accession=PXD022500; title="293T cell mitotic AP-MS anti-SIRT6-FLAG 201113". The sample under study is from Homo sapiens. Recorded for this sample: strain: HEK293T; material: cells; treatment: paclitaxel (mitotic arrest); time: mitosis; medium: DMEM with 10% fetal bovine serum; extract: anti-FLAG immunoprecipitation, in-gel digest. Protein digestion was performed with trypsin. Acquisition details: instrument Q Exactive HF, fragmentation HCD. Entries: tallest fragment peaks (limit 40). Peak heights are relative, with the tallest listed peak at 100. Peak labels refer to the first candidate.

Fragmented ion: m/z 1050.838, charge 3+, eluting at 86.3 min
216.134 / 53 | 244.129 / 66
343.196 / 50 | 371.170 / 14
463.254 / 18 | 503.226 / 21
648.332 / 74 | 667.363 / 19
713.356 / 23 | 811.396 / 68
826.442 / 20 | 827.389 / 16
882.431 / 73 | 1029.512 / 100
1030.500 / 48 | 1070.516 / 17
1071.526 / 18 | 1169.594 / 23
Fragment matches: 216.134 is a2+ | 244.129 is b2+ | 343.196 is b3+ | 463.254 is y5+ | 503.226 is b4+ | 648.332 is y7+ | 667.363 is internal-PILDEV | 713.356 is b6+ | 811.396 is y8+ | 826.442 is b7+ | 882.431 is y9+ | 1029.512 is y10+ | 1070.516 is b9+ | 1071.526 is b9+ M+1 | 1169.594 is b10+
Candidate peptides:
- (+57.02)-SVVC(+57.02)PILDEVIMGYNC(+57.02)TIFAYGQTGTGK (40%)
- other (60%)